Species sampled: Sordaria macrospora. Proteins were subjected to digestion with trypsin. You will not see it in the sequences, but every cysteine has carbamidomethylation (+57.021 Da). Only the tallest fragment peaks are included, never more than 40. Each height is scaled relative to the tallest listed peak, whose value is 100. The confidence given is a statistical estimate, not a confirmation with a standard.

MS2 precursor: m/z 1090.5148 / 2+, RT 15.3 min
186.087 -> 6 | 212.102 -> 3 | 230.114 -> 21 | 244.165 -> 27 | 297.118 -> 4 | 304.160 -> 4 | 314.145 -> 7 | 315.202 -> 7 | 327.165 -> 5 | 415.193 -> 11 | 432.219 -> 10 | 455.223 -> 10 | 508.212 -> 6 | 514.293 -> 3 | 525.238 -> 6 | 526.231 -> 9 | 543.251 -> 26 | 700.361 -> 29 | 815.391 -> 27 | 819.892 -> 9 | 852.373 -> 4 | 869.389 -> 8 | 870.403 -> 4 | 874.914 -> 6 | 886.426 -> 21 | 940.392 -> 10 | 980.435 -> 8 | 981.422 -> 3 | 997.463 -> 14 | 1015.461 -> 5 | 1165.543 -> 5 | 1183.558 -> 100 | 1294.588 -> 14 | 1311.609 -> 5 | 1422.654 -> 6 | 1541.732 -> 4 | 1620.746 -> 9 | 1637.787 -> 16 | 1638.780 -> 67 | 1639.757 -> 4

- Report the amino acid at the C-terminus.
  It is lysine (K).

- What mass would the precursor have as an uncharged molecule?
  Result 2179.015 Da; calc: (m/z − 1.00728) × 2.

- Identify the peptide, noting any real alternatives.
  {"TQGQQPTQQPAEAN(deam)GEQAAPK": "99%"}

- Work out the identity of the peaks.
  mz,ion
244.165,y2
315.202,y3
514.293,y5
700.361,y7
815.391,y8
886.426,y9
1015.461,y10
1183.558,y12
1311.609,y13
1637.787,y16
230.114,b2
415.193,b4
543.251,b5
997.463,b9
1165.543,b11
1294.588,b12
869.389,y9-NH3
1422.654,y14-NH3
1620.746,y16-NH3
874.914,y17-NH3²⁺
212.102,b2-H2O
525.238,b5-H2O
526.231,b5-NH3
852.373,b8-NH3
980.435,b9-NH3
186.087,int(QG)
314.145,int(QGQ)
327.165,int(QPT)
455.223,int(QQPT)

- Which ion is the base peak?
  What appears at m/z 1183.558 is y12, namely the last 12 residues (PAEANGEQAAPK), charge 1+.

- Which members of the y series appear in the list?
  y2, y3, y5, y7, y8, y9, y10, y12, y13 and y16.